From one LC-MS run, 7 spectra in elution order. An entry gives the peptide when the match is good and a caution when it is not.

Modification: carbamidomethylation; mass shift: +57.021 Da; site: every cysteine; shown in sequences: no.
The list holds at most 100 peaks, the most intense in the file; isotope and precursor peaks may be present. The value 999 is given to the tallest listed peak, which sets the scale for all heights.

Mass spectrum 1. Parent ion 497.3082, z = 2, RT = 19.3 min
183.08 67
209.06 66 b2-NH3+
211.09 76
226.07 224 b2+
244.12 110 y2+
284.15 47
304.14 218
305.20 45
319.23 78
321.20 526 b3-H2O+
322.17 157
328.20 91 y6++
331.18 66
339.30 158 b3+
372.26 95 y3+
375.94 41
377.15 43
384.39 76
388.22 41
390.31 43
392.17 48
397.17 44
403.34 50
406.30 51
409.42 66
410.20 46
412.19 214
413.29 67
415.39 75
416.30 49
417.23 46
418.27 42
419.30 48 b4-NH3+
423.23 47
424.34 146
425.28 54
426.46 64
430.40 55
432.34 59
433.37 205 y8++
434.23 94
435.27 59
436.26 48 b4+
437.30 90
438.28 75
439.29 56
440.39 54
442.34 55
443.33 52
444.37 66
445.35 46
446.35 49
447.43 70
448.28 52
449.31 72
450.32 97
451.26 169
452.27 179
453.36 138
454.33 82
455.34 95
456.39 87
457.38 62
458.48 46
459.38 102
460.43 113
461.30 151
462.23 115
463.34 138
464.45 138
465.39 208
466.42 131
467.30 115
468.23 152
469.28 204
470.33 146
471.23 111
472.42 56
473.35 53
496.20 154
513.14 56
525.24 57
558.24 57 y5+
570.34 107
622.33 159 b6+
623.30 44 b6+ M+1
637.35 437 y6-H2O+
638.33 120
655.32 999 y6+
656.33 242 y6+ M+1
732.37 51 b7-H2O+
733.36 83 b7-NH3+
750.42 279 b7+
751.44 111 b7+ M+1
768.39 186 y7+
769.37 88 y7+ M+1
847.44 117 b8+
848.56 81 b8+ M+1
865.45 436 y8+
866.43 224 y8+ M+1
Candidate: KPLPGEKPK
Confidence in the match: probable
Molecular formula: C46H80N12O12; Explained intensity: 44%; Residues whose order the peaks leave open: G5-E6

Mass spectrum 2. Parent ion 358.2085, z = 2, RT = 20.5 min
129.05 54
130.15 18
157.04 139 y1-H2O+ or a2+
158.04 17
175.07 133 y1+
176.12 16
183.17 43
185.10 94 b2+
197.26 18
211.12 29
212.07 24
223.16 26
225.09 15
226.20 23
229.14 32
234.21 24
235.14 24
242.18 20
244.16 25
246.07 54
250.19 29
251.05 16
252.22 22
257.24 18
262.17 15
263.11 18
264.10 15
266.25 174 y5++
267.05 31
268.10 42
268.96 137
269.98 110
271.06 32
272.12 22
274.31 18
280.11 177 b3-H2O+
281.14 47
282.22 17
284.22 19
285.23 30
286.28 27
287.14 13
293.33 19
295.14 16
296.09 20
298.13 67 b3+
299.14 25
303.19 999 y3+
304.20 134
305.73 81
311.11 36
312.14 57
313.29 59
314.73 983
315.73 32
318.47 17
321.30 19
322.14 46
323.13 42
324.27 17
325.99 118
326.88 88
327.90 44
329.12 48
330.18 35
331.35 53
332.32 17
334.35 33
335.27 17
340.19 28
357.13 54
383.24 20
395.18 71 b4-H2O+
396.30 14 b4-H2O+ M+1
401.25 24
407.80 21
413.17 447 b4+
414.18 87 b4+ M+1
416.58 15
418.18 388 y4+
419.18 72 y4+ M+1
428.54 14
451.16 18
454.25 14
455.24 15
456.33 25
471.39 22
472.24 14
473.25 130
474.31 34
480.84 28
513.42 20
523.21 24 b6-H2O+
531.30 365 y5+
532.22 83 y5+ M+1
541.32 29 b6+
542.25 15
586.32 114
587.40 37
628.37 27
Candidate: LALDAGR
Confidence in the match: unlikely

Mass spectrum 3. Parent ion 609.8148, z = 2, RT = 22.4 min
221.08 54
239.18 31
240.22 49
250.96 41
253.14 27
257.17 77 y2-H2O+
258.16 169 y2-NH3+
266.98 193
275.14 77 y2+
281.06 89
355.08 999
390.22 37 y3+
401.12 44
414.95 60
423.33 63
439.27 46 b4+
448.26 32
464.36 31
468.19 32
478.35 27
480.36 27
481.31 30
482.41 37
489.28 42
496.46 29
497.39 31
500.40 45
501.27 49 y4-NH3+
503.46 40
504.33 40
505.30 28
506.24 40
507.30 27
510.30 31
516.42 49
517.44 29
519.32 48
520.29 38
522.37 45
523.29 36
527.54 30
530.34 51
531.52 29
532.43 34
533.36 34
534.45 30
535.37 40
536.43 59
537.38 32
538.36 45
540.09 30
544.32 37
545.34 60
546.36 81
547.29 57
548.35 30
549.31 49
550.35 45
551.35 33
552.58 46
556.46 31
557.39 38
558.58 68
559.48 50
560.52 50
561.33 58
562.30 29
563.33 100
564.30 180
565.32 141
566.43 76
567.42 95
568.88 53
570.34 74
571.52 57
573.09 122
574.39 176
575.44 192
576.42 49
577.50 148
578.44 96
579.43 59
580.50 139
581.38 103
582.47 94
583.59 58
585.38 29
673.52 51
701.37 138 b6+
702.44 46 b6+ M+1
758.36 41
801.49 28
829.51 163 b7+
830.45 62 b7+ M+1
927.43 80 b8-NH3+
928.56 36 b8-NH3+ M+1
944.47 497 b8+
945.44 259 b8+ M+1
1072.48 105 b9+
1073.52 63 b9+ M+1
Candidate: RPNAYVQDQK
Confidence in the match: likely

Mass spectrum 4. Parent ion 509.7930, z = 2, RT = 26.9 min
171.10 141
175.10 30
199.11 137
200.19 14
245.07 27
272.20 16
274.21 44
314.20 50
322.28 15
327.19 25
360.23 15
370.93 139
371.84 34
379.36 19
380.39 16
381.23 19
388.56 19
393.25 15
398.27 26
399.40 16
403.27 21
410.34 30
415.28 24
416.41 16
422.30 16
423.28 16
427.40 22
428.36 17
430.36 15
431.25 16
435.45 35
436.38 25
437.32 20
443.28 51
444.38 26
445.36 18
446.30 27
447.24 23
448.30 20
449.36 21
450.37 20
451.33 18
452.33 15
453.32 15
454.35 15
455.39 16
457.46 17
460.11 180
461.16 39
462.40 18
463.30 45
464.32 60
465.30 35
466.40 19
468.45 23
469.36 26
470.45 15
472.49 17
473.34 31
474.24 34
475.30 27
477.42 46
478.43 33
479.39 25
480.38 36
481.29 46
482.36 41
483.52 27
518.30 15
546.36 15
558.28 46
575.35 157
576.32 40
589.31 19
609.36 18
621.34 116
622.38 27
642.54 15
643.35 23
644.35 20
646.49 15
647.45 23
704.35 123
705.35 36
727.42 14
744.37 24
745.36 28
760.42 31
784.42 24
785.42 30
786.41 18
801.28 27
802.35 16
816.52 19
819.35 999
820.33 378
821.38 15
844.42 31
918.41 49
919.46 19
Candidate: none found

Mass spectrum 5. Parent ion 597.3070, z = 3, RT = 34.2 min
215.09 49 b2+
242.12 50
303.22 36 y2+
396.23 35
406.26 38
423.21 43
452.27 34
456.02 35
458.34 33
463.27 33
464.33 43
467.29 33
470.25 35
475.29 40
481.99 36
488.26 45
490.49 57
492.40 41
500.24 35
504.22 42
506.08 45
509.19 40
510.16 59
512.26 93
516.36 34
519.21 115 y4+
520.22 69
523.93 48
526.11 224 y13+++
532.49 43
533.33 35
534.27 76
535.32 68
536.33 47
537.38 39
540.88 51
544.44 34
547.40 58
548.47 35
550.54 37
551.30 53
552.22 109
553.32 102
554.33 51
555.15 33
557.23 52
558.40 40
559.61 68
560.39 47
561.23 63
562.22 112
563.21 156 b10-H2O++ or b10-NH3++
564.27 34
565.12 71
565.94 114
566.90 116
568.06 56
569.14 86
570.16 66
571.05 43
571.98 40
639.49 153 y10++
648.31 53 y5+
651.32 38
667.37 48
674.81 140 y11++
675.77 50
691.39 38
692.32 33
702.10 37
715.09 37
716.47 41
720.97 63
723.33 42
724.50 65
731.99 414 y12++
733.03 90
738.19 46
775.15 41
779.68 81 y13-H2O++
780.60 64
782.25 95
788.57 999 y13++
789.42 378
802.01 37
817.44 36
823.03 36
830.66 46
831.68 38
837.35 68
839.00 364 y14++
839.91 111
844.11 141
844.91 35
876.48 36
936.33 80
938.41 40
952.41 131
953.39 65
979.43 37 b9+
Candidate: ITINATHVEYESEKR
Confidence in the match: confident
Molecular formula: C77H124N22O27; Explained intensity: 36%; From protein: Elongation factor Tu (TCDM_02373, V5DN37); Residues whose order the peaks leave open: T6-E9, S12-E13, K14-R15

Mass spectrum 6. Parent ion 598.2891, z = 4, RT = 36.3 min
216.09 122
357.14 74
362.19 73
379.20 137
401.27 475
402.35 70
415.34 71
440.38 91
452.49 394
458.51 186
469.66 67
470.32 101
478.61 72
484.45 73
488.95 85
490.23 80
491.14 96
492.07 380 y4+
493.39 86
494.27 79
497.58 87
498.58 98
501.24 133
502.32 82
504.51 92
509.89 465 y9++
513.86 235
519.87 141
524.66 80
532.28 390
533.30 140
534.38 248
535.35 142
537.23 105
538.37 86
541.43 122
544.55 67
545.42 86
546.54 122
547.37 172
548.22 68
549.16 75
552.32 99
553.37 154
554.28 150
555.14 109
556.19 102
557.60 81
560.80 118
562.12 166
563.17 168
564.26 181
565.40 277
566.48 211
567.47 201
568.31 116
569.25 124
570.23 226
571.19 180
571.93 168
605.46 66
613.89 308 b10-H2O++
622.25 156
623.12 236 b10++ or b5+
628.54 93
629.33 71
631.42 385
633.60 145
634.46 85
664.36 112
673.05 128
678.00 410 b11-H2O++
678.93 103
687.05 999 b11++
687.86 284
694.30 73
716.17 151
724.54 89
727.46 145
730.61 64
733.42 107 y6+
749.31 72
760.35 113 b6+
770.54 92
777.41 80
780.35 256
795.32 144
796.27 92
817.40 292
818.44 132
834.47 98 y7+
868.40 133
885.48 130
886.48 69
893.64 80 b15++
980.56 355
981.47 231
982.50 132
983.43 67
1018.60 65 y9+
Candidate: RHSIEHFSYSQPSTQLSEEK
Confidence in the match: likely

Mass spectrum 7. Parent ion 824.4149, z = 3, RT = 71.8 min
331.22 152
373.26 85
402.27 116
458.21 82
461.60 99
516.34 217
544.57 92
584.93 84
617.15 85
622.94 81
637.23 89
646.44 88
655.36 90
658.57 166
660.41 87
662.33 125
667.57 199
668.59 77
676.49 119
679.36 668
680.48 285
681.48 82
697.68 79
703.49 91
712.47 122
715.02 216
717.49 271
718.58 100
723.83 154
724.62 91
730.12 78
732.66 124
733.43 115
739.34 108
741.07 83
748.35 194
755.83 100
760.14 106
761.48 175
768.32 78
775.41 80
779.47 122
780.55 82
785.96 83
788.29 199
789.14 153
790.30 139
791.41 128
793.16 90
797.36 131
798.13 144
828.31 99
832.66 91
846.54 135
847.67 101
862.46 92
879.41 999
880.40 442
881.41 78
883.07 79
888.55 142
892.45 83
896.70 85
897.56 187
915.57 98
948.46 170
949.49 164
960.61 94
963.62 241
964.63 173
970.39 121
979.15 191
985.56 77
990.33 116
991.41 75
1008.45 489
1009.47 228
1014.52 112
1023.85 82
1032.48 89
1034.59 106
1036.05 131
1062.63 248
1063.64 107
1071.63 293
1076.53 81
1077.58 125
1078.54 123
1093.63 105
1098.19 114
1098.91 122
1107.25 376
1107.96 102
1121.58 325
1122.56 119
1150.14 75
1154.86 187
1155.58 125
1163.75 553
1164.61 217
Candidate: no reliable match

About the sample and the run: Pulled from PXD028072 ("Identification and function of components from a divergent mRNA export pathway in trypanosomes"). Organism(s): Trypanosoma cruzi Dm28c. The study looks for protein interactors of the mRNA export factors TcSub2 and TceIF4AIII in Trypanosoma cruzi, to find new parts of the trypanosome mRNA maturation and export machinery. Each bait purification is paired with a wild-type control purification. Experimental condition: strain: Dm28c; genotype: wild type. Proteolytic enzyme: trypsin. Instrument of acquisition: LTQ Orbitrap XL ETD. Fragment m/z values are accurate only to about 0.5.